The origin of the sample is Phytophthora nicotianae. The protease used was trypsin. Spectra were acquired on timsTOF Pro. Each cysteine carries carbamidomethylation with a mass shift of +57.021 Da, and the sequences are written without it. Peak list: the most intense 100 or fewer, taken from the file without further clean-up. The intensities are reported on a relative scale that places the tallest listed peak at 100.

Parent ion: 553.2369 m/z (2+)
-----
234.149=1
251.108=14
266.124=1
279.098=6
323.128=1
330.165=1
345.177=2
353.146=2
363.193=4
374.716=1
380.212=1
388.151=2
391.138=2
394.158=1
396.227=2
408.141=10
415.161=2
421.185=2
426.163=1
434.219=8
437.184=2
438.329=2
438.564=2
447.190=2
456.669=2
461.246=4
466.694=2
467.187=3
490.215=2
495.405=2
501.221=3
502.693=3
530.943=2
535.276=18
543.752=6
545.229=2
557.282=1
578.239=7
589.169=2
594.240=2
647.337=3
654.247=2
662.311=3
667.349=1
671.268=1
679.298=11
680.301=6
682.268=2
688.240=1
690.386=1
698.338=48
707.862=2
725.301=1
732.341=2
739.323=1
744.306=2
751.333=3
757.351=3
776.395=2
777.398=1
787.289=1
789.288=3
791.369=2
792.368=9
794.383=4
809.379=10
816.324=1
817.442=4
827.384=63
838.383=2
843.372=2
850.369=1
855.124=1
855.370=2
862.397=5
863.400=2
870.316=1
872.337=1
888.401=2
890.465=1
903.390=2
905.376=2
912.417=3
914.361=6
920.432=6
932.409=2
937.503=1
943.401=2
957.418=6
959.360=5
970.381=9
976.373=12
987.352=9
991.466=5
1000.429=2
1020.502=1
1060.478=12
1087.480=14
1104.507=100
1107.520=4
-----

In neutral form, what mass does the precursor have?
By the relation M = (m/z − 1.00728) × 2, M is 1104.459 Da.

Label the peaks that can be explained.
234.149 -> y2+, 251.108 -> a2+, 279.098 -> b2+, 345.177 -> y3-H2O+, 363.193 -> y3+, 408.141 -> b3+, 434.219 -> y4+, 535.276 -> y5+, 654.247 -> b5-H2O+, 698.338 -> y6+, 809.379 -> y7-H2O+, 827.384 -> y7+, 872.337 -> b7+, 959.360 -> b8+

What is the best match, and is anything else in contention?
  DYEYTAESK 99%

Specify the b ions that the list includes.
b2, b3, b7 and b8.

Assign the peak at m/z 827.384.
That's y7+ at m/z 827.384, in other words the last 7 residues (EYTAESK), charge 1+.

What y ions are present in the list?
y2, y3, y4, y5, y6 and y7.